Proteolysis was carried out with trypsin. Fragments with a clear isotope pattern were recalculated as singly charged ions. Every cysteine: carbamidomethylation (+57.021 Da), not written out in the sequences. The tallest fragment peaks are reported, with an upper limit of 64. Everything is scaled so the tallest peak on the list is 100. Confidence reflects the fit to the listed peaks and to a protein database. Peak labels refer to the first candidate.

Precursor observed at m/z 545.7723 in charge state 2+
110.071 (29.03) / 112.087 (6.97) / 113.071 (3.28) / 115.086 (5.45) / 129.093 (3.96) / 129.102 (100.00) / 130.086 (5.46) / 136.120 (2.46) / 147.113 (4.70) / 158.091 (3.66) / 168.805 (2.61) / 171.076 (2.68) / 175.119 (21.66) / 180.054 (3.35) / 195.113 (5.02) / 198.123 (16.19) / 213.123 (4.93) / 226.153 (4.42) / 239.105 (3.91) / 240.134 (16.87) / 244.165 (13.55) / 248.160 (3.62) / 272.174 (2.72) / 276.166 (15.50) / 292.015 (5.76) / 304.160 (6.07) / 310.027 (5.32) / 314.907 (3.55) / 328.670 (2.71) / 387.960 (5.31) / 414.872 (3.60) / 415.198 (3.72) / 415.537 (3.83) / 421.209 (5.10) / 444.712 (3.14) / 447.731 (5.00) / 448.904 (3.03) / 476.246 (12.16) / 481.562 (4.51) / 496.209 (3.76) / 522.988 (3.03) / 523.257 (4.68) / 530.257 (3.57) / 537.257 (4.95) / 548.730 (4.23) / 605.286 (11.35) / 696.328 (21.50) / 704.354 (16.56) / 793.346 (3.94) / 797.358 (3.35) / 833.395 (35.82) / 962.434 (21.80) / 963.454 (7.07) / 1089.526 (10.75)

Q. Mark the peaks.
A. y1 175.119; y2 276.166; y4 476.246; y5 605.286; y6 704.354; y7 833.395; y8 962.434; y1-NH3 158.091; b2-H2O 240.134; b7-H2O 797.358; precursor-NH3^2 537.257; R-NH3 immonium 112.087

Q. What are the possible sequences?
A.
1) KEEVEAETR - 99%